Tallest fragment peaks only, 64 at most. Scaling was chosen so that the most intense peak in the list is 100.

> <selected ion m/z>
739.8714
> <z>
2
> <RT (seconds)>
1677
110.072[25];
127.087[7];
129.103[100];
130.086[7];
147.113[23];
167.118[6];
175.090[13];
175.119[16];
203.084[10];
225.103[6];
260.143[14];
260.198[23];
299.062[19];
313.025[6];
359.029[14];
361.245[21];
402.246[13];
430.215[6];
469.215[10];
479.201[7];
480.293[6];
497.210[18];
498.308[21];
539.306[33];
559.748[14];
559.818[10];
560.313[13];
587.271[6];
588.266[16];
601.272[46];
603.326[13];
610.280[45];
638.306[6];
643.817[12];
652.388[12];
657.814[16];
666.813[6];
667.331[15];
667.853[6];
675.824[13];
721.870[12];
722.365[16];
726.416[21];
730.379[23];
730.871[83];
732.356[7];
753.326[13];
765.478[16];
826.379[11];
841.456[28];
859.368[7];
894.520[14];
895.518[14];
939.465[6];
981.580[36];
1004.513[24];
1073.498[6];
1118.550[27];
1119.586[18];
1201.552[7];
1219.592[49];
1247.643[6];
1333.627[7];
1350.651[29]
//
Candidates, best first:
1) KMTNYDVEHTIK (prob. 0.99)
Elemental formula: C64H103N17O21S
Calculated monoisotopic mass: 1477.7235 Da
Explained intensity: 58%
Bond coverage: 10 of 11
Protein's organism: Homo sapiens
Residues whose order the peaks leave open: V7-E8
Explained peaks:
110.07  immonium H
129.10  y1-H2O
130.09  y1-NH3
147.11  y1
260.14  b2
260.20  y2
361.25  y3
480.29  y4-H2O
498.31  y4
559.75  b9++
601.27  b10-H2O++
610.28  b10++
638.31  b5
657.81  b11-H2O++
666.81  b11++
675.82  y11++
726.42  y6
730.87  prec-H2O++
753.33  b6
841.46  y7
1004.51  y8
1118.55  y9
1201.55  b10-H2O
1219.59  y10
1333.63  y11-NH3
1350.65  y11

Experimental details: The origin of the sample is Homo sapiens. Precursors were fragmented using HCD.